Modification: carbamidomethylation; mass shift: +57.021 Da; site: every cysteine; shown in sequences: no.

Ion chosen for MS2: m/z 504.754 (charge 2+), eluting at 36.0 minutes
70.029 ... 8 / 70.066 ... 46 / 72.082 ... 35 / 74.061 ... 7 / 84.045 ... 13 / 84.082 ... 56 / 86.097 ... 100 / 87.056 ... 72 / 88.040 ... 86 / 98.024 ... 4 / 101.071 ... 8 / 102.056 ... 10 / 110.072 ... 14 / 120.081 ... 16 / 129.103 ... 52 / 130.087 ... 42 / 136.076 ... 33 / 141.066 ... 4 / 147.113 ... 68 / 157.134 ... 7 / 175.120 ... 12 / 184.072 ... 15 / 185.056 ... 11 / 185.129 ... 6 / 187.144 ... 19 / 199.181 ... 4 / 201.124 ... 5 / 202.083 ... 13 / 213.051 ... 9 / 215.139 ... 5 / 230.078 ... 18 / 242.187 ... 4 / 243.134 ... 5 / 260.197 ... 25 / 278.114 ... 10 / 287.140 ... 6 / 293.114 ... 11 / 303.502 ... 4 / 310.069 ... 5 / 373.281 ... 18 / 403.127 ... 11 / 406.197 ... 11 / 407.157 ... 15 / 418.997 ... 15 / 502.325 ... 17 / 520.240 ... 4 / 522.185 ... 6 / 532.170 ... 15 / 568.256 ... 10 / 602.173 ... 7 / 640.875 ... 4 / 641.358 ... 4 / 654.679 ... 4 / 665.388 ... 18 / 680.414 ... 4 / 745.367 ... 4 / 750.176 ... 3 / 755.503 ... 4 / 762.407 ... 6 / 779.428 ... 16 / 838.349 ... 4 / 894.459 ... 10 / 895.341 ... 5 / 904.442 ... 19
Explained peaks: 84.05 E-18 immonium, 84.08 K-17 immonium, 86.10 L/I immonium, 87.06 a1, 88.04 D immonium, 102.06 E immonium, 129.10 y1-18, 130.09 y1-17, 136.08 Y immonium, 147.11 y1, 202.08 a2, 213.05 b2-17, 215.14 int(EL-28), 230.08 b2, 242.19 y2-18, 243.13 int(EL), 260.20 y2, 278.11 int(NY), 293.11 int(YE), 373.28 y3, 406.20 int(YEL), 407.16 int(NYE), 502.33 y4, 520.24 int(NYEL), 522.19 int(DNYE), 665.39 y5, 762.41 y6-17, 779.43 y6, 894.46 y7
Matches:
#1 NDNYELIK (prob. 99%)
Chemical formula: C44H69N11O16
Calculated monoisotopic mass: 1007.4924 Da
Intensity explained: 68%
Bonds covered: 7 of 7
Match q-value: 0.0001
Organism: Schistosoma mansoni

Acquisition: Sample from Schistosoma mansoni. Proteins were proteolysed with trypsin.